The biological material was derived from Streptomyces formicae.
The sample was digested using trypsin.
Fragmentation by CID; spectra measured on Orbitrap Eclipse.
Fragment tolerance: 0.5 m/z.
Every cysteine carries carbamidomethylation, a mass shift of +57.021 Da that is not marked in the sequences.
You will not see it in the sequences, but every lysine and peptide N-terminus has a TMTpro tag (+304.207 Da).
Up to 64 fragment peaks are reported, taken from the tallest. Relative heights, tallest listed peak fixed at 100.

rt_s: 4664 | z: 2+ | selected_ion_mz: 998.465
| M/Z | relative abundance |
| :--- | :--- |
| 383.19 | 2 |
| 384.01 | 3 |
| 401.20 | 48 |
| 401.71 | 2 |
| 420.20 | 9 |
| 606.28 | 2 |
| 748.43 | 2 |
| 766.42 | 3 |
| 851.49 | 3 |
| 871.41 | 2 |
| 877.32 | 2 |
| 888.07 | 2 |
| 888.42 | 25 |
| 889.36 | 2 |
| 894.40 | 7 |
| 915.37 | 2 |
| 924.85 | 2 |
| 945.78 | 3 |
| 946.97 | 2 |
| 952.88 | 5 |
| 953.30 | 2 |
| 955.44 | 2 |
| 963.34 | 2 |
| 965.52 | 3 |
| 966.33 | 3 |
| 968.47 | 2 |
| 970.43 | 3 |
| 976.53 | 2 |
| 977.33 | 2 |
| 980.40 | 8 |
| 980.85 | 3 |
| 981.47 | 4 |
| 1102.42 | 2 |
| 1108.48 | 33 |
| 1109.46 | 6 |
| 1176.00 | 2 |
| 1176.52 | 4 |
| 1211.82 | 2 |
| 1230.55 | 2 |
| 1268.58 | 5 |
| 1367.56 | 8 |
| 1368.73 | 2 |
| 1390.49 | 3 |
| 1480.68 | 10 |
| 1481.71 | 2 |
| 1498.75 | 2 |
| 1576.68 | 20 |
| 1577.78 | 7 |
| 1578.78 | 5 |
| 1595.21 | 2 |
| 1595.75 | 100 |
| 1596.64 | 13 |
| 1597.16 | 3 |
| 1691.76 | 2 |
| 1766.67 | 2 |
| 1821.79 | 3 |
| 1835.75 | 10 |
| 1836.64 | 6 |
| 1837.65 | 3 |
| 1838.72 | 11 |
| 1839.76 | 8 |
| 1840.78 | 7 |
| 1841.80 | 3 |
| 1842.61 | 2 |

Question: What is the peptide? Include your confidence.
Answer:
- DWCQVDCVLDPER (99%)

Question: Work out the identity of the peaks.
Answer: 401.20 -> y3; 888.42 -> y7; 1102.42 -> y9; 1230.55 -> y10; 1390.49 -> y11; 1576.68 -> y12; 420.20 -> b1; 606.28 -> b2; 766.42 -> b3; 894.40 -> b4; 1108.48 -> b6; 1268.58 -> b7; 1367.56 -> b8; 1480.68 -> b9; 1595.75 -> b10; 1821.79 -> b12; 383.19 -> y3-H2O; 871.41 -> y7-NH3; 748.43 -> b3-H2O; 976.53 -> b5-NH3; 965.52 -> a5; 889.36 -> y7 isotope; 1109.46 -> b6 isotope; 1368.73 -> b8 isotope; 1481.71 -> b9 isotope; 1596.64 -> b10 isotope

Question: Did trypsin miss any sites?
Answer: Count: 0.

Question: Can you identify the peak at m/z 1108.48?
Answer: The ion b6 accounts for m/z 1108.48: the first 6 residues (DWCQVD), charge 1+.

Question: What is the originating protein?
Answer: Putative ATPase (KY5_1602, A0A291Q4D4), residues 217 to 229 (other genes whose proteins hold it: 1).

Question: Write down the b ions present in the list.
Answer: b1, b2, b3, b4, b6, b7, b8, b9, b10 and b12.